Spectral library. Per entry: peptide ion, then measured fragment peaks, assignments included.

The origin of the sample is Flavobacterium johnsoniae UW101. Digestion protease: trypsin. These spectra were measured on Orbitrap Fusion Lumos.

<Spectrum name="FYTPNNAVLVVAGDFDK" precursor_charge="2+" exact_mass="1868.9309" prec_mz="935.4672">
<mz_array>171.112 203.149 212.102 213.159 216.097 229.092 244.092 262.138 263.101 265.117 283.143 284.196 285.154 295.139 300.129 309.118 311.138 312.227 326.144 328.123 343.160 352.160 357.175 369.186 380.155 382.170 383.263 397.181 398.238 399.197 409.206 410.165 412.185 435.149 451.228 462.196 463.192 468.254 479.223 481.202 496.249 498.228 506.186 524.233 581.253 592.306 605.254 609.332 652.290 691.373 708.399 720.295 751.358 807.467 850.425 963.509 1015.536 1062.576 1133.612 1185.639 1247.654 1361.697 1412.765 1458.747</mz_array>
<intensity_array>6 6 30 8 12 5 22 21 5 10 100 5 7 6 9 7 38 11 34 7 6 5 7 8 18 5 8 46 6 6 31 6 10 5 8 5 5 9 16 5 27 10 12 12 44 15 6 17 69 9 12 5 68 5 50 78 5 43 20 25 18 9 7 26</intensity_array>
<label>"internal AV" "" "internal PN" "internal VL" "" "internal NN" "internal AGD" "y2" "internal DF" "internal YT" "a2" "internal AVL" "internal NAV" "" "internal NNA" "" "b2" "internal VLV" "internal PNN" "" "internal VAGD" "" "" "" "" "" "internal AVLV" "internal PNNA" "internal NAVL" "internal NNAV" "y3" "" "b3" "internal GDFD" "" "" "" "" "" "" "internal PNNAV" "" "" "y4" "y5" "" "" "internal PNNAVL" "y6" "" "" "b6-NH3" "y7" "" "y8" "y9" "" "y10" "y11" "" "y12" "y13" "" "y14"</label>
</Spectrum>
Certainty: 99%

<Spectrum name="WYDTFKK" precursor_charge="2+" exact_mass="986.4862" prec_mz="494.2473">
<mz_array>120.080 129.101 130.064 130.085 132.080 136.075 143.117 147.112 156.080 158.059 159.091 170.059 187.086 204.133 217.081 221.127 248.106 249.158 250.122 251.101 257.196 260.106 275.206 276.169 277.132 279.096 287.206 293.127 305.127 312.154 321.122 322.153 332.693 333.122 346.138 353.180 362.133 380.143 390.206 408.222 422.274 430.137 437.231 448.147 471.737 481.205 485.734 499.216 509.200 523.321 528.322 535.320 620.337 621.329 638.347 650.346 664.377 675.390 712.393 779.403 783.397 801.409 813.408 839.387</mz_array>
<intensity_array>15 59 13 10 27 25 3 16 5 51 100 33 5 3 4 3 4 7 9 4 5 9 19 23 7 9 4 27 29 6 5 34 5 7 8 3 8 13 5 4 8 3 3 4 12 3 13 3 5 23 8 6 5 3 46 17 4 4 6 4 4 55 34 10</intensity_array>
<label>"Imm-F" "y1-H2O" "" "y1-NH3" "" "Imm-Y" "" "y1" "" "" "Imm-W" "" "" "" "internal DT" "" "" "" "" "internal YD-CO" "y2-H2O" "" "y2" "internal FK" "" "internal YD" "" "" "" "" "" "a2" "" "" "" "" "internal YDT-H2O" "internal YDT" "" "" "y3" "" "" "" "" "" "precursor-NH3++" "" "" "y4" "" "" "y5-H2O" "" "y5" "" "" "" "" "" "y6-H2O" "y6" "" ""</label>
</Spectrum>
Certainty: 99%

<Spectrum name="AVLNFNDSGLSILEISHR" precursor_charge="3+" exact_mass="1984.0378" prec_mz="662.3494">
<mz_array>171.111 175.118 178.220 192.935 208.335 233.094 261.088 269.159 279.194 300.154 312.165 329.191 360.599 399.207 399.332 415.593 512.291 641.331 645.330 728.029 754.415 786.443 823.453 867.494 954.528 1026.230 1125.639 1142.929 1211.663 1277.494 1349.307 1391.723 1619.842 1627.285 1660.815</mz_array>
<intensity_array>26 63 28 15 14 18 24 30 15 19 100 33 16 45 16 16 40 24 21 19 52 18 26 27 47 18 21 19 22 18 18 20 20 19 20</intensity_array>
<label>"b2" "y1" "" "" "" "" "" "" "" "" "y5-H2O++" "" "" "y3" "" "" "y4" "y5" "" "" "y6" "" "" "y7" "y8" "" "" "" "y11" "" "" "" "" "" ""</label>
</Spectrum>
Certainty: 99%